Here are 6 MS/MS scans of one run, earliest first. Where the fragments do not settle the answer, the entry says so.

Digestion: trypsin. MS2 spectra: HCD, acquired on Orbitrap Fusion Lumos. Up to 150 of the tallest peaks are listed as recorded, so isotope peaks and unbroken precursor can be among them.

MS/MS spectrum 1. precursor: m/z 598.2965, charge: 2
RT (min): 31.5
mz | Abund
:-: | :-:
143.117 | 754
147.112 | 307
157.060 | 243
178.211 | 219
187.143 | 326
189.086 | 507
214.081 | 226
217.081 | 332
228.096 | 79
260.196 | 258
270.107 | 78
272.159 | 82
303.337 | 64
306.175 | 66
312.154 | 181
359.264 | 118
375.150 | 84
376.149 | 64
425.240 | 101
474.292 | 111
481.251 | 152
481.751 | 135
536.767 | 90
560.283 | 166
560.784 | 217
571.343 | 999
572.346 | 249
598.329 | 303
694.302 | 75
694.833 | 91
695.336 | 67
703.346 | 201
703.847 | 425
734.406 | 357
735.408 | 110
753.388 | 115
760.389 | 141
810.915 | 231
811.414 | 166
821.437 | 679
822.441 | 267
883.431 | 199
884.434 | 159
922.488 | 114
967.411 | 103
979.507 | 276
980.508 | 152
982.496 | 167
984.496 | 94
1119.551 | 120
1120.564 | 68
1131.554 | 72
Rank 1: TDASFEADVLK
Estimated confidence: 0.99
Could also be: n/a
Precursor error: +1.3 ppm | Cleavages seen: 6 of 10
Peak assignments:
y7+	821.437
a2+	189.086
b2+	217.081
y1+	147.112
y9+	979.507
y7+ M+1	822.441
y2+	260.196
y9+ M+1	980.508
y9-H2O++	481.251
y9-H2O++ M+1	481.751
y3+	359.264
y4+	474.292
b4+	375.150
b3-H2O+	270.107

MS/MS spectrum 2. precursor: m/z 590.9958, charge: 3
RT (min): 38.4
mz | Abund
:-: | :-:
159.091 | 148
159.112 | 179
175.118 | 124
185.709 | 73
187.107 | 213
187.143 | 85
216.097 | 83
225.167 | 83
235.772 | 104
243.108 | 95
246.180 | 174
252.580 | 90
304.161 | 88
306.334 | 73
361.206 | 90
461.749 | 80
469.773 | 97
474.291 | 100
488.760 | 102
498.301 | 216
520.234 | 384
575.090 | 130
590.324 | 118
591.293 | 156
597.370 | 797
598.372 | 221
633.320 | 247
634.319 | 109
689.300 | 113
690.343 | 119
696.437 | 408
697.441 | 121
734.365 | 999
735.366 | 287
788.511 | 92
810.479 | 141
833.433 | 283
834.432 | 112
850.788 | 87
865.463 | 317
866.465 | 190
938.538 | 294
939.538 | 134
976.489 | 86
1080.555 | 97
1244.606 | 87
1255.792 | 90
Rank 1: R(+14.02)LDVVVNQVTISEER
Estimated confidence: 0.45
Could also be: RLD(+14.02)VVVNQVTISEER - 0.40
These differ only in where the modification sits.
Peak assignments (top candidate):
y6+	734.365
b5+	597.370
b6+	696.437
y4+	520.234
b8+	938.538
y6+ M+1	735.366
y7+	833.433
y5+	633.320
b5+ M+1	598.372
b4+	498.301
b7+	810.479
b8+ M+1	939.538
y1+	175.118
b6+ M+1	697.441
y7+ M+1	834.432
y5+ M+1	634.319
b8++	469.773
NQ internal	243.108
y2+	304.161

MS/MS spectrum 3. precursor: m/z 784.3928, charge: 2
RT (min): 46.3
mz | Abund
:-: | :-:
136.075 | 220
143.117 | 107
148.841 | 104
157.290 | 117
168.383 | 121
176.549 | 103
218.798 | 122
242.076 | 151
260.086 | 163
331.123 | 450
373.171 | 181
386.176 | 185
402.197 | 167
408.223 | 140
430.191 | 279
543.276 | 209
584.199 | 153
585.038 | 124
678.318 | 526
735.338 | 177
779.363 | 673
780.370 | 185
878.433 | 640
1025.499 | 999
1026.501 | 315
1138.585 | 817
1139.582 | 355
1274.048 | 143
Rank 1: (+57.02)-SDAVLFVTPEYNR
Estimated confidence: 0.75
Could also be: none of these - 0.25
Peak assignments:
y8+	1025.499
y9+	1138.585
y6+	779.363
y7+	878.433
y5+	678.318
b3+	331.123
y9+ M+1	1139.582
y8+ M+1	1026.501
b4+	430.191
immonium Y	136.075
b5+	543.276
y6+ M+1	780.370
a4+	402.197
b2+	260.086
b2-H2O+	242.076

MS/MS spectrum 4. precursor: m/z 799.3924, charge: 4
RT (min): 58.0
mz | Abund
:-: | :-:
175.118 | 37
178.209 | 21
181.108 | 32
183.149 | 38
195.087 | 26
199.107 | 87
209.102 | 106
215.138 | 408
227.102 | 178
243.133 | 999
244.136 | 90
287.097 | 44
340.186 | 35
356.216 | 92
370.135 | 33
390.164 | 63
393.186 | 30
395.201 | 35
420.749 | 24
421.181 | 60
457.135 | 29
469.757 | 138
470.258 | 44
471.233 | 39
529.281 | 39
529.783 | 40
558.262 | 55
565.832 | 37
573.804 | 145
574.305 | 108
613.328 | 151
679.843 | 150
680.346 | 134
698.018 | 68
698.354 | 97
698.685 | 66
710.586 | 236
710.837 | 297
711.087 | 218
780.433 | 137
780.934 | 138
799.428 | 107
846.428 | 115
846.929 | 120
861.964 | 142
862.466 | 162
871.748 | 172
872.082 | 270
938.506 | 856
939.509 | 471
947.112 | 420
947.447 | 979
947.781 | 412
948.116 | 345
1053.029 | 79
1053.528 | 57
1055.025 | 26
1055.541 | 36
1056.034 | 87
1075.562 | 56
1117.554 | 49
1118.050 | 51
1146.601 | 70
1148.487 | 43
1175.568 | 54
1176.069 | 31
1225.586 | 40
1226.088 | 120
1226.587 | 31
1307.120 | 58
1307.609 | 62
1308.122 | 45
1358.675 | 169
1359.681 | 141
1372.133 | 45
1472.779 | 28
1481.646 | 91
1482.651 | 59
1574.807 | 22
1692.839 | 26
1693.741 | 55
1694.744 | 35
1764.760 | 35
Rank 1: unassigned

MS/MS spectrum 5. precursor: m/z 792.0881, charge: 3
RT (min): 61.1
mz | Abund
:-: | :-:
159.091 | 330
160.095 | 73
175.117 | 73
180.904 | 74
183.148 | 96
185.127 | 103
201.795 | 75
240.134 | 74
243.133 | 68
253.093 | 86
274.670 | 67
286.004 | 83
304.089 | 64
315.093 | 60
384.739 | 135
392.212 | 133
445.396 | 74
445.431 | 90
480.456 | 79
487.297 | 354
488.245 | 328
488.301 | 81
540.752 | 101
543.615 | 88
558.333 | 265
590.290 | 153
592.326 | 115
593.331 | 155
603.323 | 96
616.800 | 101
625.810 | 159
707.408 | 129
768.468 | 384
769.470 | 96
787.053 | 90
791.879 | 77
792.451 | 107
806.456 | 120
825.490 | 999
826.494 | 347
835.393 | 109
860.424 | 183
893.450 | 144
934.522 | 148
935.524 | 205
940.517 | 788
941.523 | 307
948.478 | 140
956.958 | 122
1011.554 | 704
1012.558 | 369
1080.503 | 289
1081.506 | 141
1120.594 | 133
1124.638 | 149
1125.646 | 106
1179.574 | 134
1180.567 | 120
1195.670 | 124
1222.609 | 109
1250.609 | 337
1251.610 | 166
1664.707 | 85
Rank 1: GREFLE(+14.02)NYGVAIADGPLAGLAAR
Estimated confidence: 0.80
Could also be: GR(+14.02)EFLENYGVAIADGPLAGLAAR - 0.05; none of these - 0.15
These differ only in where the modification sits.
Peak assignments (top candidate):
y9+	825.490
y10+	940.517
y11+	1011.554
y8+	768.468
y11+ M+1	1012.558
y5+	487.297
y9+ M+1	826.494
b11+	1250.609
y10+ M+1	941.523
b9+	1080.503
y6+	558.333
b7+	860.424
b11+ M+1	1251.610
b11++	625.810
b10++	590.290
y12+	1124.638
b9+ M+1	1081.506
y8++	384.739
b10+	1179.574
y13+	1195.670
b10+ M+1	1180.567
a11+	1222.609
y12+ M+1	1125.646
AI internal	185.127
b11-H2O++	616.800
b9++	540.752
b5+	603.323
y8+ M+1	769.470
y5+ M+1	488.301
y1+	175.117

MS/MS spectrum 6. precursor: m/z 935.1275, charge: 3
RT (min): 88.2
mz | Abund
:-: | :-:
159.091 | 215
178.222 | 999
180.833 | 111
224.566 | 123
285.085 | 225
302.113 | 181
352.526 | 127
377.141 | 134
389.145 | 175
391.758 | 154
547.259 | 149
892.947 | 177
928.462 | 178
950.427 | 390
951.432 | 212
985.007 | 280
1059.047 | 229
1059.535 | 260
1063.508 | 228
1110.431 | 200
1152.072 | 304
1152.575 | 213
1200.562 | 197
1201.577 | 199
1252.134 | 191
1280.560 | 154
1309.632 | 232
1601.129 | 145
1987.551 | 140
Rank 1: unassigned